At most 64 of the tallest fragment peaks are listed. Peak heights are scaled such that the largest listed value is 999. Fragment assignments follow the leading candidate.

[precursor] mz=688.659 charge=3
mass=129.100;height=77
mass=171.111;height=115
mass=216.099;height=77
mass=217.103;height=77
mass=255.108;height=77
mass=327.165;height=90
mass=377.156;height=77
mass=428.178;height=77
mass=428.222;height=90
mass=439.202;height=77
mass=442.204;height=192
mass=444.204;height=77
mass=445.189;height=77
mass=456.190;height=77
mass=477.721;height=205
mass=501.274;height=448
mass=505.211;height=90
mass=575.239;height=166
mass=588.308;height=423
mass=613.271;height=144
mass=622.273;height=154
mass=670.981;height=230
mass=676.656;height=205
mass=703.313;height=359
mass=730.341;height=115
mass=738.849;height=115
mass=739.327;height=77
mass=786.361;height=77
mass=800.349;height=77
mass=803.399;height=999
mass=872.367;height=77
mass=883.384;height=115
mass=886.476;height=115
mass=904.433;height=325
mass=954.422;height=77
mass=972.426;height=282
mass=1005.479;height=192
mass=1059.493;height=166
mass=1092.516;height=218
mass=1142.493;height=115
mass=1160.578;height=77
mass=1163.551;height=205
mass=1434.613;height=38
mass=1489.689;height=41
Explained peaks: 501.27: y4; 588.31: y5 +S; 803.40: y7 +NT; 904.43: y8 +T; 1005.48: y9 +T; 1092.52: y10 +S; 1163.55: y11 +A; 1489.69: y14 +QPT; 428.22: b4; 575.24: b5 +M(ox); 703.31: b6 +Q; 800.35: b7 +P; 972.43: b9 +TA; 1059.49: b10 +S; 786.36: y7-NH3; 444.20: y8-NH3 2+; 883.38: b8-H2O; 954.42: b9-H2O; 1142.49: b11-H2O; 171.11: a2; 327.17: int(PTQ)
Suggested sequence: TPTQM(ox)QPTASTTNTSPQTR (high, 98%)
PTMs: oxidation on M5; Formula: C82H138N26O34S; Calculated mass: 2062.9589 Da; Intensity explained: 65%; Cleavages seen: 11 of 18; Residues the ladder does not order: T1-Q4, N13-T14, P16-R19

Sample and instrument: Species: Sus scrofa domesticus. Digestion enzyme: trypsin. Note that the instrument was TripleTOF 5600.